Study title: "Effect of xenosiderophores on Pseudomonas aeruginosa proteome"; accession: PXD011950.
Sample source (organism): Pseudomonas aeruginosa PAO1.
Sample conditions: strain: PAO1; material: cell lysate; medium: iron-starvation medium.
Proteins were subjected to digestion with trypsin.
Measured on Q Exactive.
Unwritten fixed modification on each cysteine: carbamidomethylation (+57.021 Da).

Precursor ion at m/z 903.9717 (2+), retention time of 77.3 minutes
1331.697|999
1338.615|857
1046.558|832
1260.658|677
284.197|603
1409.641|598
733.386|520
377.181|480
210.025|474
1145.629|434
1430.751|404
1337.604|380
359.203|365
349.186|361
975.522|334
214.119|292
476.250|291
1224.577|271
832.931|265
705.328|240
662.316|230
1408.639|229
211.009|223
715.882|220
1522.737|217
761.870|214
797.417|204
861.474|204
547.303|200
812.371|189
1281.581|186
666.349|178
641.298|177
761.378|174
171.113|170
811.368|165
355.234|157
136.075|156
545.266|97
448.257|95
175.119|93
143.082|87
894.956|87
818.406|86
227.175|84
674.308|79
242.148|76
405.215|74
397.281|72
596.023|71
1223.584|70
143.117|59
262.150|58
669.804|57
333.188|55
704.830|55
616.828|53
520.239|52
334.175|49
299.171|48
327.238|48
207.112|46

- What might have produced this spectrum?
  1. AAAYVADVANKGETIASR (prob. 0.99)

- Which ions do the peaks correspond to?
  175.119 [y(1)]; 262.150 [y(2)]; 333.188 [y(3)]; 733.386 [y(7)]; 861.474 [y(8)]; 975.522 [y(9)]; 1046.558 [y(10)]; 1145.629 [y(11)]; 1260.658 [y(12)]; 1331.697 [y(13)]; 666.349 [y(13)(2+)]; 1430.751 [y(14)]; 715.882 [y(14)(2+)]; 797.417 [y(15)(2+)]; 832.931 [y(16)(2+)]; 143.082 [b(2)]; 214.119 [b(3)]; 377.181 [b(4)]; 476.250 [b(5)]; 662.316 [b(7)]; 761.378 [b(8)]; 349.186 [a(4)]; 448.257 [a(5)]; 894.956 [prec-H2O(2+)]; 334.175 [AYV internal]; 405.215 [AAYV internal]; 136.075 [Y immonium]
Likely interfering peptide: GIILAGGPESVHEADSPR (2+), giving 171.113 [b(2)]; 284.197 [b(3)]; 359.203 [y(3)]; 397.281 [b(4)]; 545.266 [y(5)]; 674.308 [y(6)]; 811.368 [y(7)]; 1337.604 [y(13)]; 1408.639 [y(14)]